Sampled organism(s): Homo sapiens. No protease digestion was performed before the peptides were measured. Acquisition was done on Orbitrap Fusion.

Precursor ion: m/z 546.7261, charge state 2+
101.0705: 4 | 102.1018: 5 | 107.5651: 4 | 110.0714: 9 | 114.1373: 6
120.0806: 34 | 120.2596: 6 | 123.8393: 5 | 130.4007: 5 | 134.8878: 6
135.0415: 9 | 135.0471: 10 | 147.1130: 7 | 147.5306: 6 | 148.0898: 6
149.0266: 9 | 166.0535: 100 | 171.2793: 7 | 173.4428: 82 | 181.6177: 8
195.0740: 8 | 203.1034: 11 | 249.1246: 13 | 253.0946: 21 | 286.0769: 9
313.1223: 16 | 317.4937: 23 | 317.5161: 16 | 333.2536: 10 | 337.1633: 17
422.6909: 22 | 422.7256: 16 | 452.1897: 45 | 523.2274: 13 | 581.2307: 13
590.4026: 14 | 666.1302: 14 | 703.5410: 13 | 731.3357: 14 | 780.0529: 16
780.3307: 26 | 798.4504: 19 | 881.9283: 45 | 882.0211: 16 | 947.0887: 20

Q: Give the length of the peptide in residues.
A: Its length is 9 residues.

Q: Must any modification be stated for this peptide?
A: Yes. Modification entry: oxidation on M9.

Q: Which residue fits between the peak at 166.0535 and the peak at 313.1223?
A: A gap of 147.0688 fits phenylalanine (F), residue mass 147.0684.

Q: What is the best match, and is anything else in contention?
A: AQHDAQEFM[Oxidation] (confidence 99%)

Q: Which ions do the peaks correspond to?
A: 101.0705 is immonium Q, 110.0714 is immonium H, 120.0806 is immonium F, 166.0535 is y(1), 249.1246 is y(2)-CH4SO, 313.1223 is y(2), 337.1633 is b(3), 452.1897 is b(4), 523.2274 is b(5), 780.3307 is b(7)

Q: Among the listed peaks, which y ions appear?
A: y1 and y2.

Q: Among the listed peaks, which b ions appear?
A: b3, b4, b5 and b7.